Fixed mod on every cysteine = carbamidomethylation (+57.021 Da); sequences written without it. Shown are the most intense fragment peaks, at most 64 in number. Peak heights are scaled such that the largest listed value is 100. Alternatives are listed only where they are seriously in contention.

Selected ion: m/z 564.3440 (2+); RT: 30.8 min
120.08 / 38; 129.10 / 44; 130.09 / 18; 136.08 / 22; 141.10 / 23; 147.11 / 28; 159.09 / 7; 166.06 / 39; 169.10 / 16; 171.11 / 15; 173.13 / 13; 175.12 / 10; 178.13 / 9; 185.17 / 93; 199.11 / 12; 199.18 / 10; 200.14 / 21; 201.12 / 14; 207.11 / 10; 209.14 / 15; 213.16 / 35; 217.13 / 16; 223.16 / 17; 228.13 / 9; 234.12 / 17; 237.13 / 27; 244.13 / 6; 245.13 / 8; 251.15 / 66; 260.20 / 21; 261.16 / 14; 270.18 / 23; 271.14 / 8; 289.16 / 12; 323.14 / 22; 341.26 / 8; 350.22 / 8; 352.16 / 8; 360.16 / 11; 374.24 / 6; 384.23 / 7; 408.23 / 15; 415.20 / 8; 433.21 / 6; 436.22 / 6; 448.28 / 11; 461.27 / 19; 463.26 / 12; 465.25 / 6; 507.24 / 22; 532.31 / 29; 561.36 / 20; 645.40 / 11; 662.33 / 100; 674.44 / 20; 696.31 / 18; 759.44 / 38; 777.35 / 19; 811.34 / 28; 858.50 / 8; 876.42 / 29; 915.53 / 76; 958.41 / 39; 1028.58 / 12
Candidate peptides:
- VLGVNIASLNK, probability 99%
Modified residues: none
Chemical formula: C50H90N14O15
Monoisotopic mass: 1126.6710 Da
Cleavages seen: 9 of 10
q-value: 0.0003
Observed mass: 1126.673 Da
Fragment assignments:
129.10	y1-H2O
130.09	y1-NH3
147.11	y1
185.17	a2
213.16	b2
244.13	y2-NH3
261.16	y2
270.18	b3
271.14	GVN internal
374.24	y3
384.23	LGVN internal
461.27	y4
532.31	y5
645.40	y6
759.44	y7
858.50	y8
915.53	y9
Apparently also in the isolation window: LHVDPENFR, 2+, precursor 563.79. Ions: y1 175.12, b2 251.15, b3 350.22, b4 465.25, y5 662.33, y6 777.35, y7 876.42

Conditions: Recorded for this sample: organism: Plasmodium falciparum; strain: NF54; extract: streptavidin pull-down of biotinylated proteins; method: nanoLC-MS/MS Orbitrap Exploris 480 DDA positive mode. The proteins underwent trypsin digestion. Fragmentation: HCD.